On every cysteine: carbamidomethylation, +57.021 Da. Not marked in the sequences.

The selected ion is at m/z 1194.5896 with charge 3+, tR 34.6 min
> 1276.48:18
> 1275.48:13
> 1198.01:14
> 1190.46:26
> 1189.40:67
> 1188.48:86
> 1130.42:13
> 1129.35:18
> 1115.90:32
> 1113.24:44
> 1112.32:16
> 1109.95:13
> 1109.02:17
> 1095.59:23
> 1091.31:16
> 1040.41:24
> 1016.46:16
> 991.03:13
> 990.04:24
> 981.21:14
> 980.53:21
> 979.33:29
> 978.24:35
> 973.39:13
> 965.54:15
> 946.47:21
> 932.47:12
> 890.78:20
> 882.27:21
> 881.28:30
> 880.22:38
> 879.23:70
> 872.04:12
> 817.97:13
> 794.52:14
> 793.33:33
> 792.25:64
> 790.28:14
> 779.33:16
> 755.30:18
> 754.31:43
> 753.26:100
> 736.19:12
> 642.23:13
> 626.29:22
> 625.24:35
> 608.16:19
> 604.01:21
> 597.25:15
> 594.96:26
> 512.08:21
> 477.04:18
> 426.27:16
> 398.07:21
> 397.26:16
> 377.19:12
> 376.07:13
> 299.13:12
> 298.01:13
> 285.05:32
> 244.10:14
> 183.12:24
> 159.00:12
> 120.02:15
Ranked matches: {"FHLNIQPGGYNDMFSGLSVTGASPIVSPFATSNR": 0.99}
Modified residues: none; Bonds covered: 17 of 33; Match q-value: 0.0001; Order not shown by the fragments: F1-H2, P7-D12, M13-F14, S15-L17, V19-A22, P28-A30, S32-R34
Peak identities:
y3: 376.07
y4: 477.04
y7: 792.25
y8: 879.23
y9: 978.24
y10: 1091.31
y11: 1188.48
y12: 1275.48
y22 2+: 1113.24
b2: 285.05
b3: 398.07
b4: 512.08
b5: 625.24
b6: 753.26
b14 2+: 817.97
b17 2+: 946.47
b18 2+: 990.04
b23 2+: 1198.01
y20-H2O 2+: 965.54
b5-NH3: 608.16
a5: 597.25
immonium F: 120.02
b6 13C: 754.31
y7 13C: 793.33
y8 13C: 880.22
y11 13C: 1189.40

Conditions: The study's record names Drosophila melanogaster and Homo sapiens. The study identifies INTS13 germline variants in families with an oral-facial-digital ciliopathy and tests how they affect Integrator complex assembly. These runs are affinity pull-downs from nuclear extracts of S2 cells expressing tagged wild-type INTS13, the two patient-derived INTS13 variants, or INTS15, compared with control pull-downs, to identify co-purifying Integrator subunits. Conditions of this sample: strain: S2. The peptides result from digestion with trypsin. The instrument was Orbitrap Fusion. Fragments were measured at unit resolution, so match them within 0.5 m/z.